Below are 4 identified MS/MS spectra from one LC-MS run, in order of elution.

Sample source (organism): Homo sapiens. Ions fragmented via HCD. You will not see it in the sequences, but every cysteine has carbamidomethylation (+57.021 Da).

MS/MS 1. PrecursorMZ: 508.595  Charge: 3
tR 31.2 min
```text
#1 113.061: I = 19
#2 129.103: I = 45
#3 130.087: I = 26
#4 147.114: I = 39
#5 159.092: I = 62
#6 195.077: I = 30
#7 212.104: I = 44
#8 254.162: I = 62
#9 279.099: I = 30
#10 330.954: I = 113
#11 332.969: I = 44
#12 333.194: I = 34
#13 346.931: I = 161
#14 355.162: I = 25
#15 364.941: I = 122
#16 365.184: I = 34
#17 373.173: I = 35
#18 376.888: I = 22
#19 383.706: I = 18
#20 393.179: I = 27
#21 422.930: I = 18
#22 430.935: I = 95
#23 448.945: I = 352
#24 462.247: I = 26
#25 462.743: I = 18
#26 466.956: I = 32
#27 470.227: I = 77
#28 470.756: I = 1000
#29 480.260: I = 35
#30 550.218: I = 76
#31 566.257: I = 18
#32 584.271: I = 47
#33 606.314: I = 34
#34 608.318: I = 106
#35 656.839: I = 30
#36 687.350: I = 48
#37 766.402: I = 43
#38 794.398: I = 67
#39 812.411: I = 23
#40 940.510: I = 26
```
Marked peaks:
129.103 → y1-H2O
130.087 → y1-NH3
147.114 → y1
159.092 → immonium W
195.077 → b2-NH3
212.104 → b2
254.162 → internal PR
333.194 → y2
355.162 → internal PEQ
373.173 → internal TGVD
462.247 → y7-NH3^2
470.227 → internal PTGVD
470.756 → y7^2
480.260 → internal PRPE
566.257 → b6-H2O
584.271 → b6
606.314 → y10^2
608.318 → internal PRPEQ
656.839 → y11^2
687.350 → y5
794.398 → internal PRPEQW
940.510 → y7
Leading candidate: NPTGVDPRPEQWK
Confidence: 0.99
Intensity explained: 61%
From protein: Aspartate aminotransferase, mitochondrial (GOT2, P00505)

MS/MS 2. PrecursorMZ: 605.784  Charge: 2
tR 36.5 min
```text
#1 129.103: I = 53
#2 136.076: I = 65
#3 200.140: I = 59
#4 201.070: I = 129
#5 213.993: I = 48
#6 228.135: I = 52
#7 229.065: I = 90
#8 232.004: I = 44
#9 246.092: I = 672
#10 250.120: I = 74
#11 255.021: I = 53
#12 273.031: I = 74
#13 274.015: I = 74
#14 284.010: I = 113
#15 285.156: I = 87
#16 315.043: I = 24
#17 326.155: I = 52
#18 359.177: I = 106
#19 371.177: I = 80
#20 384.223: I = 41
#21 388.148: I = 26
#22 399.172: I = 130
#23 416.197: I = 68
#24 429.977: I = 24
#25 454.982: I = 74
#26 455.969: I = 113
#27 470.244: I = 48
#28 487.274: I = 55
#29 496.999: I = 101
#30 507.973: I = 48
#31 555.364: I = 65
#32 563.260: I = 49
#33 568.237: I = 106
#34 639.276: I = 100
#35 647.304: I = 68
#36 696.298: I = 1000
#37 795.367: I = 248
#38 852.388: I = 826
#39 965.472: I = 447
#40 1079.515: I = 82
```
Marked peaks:
136.076 → immonium Y
200.140 → internal NL-CO
228.135 → internal NL
229.065 → b2-NH3
246.092 → b2
285.156 → internal NLG
359.177 → b3
384.223 → internal NLGV
388.148 → y3-NH3
399.172 → b4-NH3
416.197 → b4
568.237 → y4
639.276 → y5
696.298 → y6
795.367 → y7
852.388 → y8
965.472 → y9
1079.515 → y10
Leading candidate: MNLGVGAYRDD
Confidence: 0.99
Intensity explained: 74%
From protein: Aspartate aminotransferase, mitochondrial (GOT2, P00505)

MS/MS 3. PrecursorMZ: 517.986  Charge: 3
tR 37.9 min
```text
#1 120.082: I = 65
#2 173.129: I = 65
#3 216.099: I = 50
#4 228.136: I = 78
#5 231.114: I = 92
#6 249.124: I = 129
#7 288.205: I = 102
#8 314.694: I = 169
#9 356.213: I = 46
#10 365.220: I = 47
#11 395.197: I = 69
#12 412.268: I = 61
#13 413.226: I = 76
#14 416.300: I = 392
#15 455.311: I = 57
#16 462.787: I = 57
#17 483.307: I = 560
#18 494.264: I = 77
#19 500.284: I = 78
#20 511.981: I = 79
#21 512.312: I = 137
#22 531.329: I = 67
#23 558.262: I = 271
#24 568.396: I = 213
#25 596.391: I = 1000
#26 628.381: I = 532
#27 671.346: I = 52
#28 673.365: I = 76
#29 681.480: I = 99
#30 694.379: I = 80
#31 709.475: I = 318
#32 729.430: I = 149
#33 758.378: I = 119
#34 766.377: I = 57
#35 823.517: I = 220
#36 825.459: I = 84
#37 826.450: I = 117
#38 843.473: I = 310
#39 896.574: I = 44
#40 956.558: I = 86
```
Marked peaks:
216.099 → internal NT
228.136 → internal LN
314.694 → y5^2
356.213 → y6-H2O^2
365.220 → y6^2
412.268 → b4
416.300 → y3
455.311 → a5
462.787 → b9^2
483.307 → b5
511.981 → prec-H2O^3
512.312 → prec-NH3^3
531.329 → y4
568.396 → a6
596.391 → b6
628.381 → y5
681.480 → a7
709.475 → b7
729.430 → y6
823.517 → b8
825.459 → y7-H2O
826.450 → y7-NH3
843.473 → y7
956.558 → y8
Leading candidate: RIAAAILNTPDLRK
Confidence: 0.99
Intensity explained: 77%
From protein: Aspartate aminotransferase, mitochondrial (GOT2, P00505)

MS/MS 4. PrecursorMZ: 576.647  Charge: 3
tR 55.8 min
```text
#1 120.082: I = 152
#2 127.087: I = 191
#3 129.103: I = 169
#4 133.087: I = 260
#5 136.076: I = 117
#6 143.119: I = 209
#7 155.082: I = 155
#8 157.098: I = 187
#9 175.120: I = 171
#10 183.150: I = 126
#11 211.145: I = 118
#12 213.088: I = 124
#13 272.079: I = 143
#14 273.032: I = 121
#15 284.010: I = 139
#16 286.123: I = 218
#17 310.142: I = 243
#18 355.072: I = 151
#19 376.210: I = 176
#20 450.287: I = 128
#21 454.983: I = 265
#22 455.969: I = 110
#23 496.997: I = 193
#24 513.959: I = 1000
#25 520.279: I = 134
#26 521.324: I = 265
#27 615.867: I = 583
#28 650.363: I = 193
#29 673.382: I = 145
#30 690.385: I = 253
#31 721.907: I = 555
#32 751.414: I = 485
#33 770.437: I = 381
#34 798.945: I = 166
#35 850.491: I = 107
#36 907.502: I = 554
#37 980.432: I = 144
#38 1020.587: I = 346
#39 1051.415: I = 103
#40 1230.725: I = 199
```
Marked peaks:
120.082 → immonium F
127.087 → internal GP-CO
129.103 → internal GV-CO
155.082 → internal GP
157.098 → internal GV
175.120 → y1
183.150 → internal PI-CO
211.145 → internal PI
213.088 → internal PD
286.123 → b3
310.142 → internal PPD
376.210 → y6^2
450.287 → y3
513.959 → y14^3
520.279 → internal PPDPI
521.324 → y4
615.867 → y11^2
650.363 → y5
673.382 → y12^2
721.907 → y13^2
751.414 → y6
770.437 → y14^2
798.945 → y15^2
850.491 → y7
907.502 → y8
1020.587 → y9
1230.725 → y11
Leading candidate: MGPPDPILGVTEAFKR
Confidence: 0.99
Intensity explained: 77%
From protein: Aspartate aminotransferase, mitochondrial (GOT2, P00505)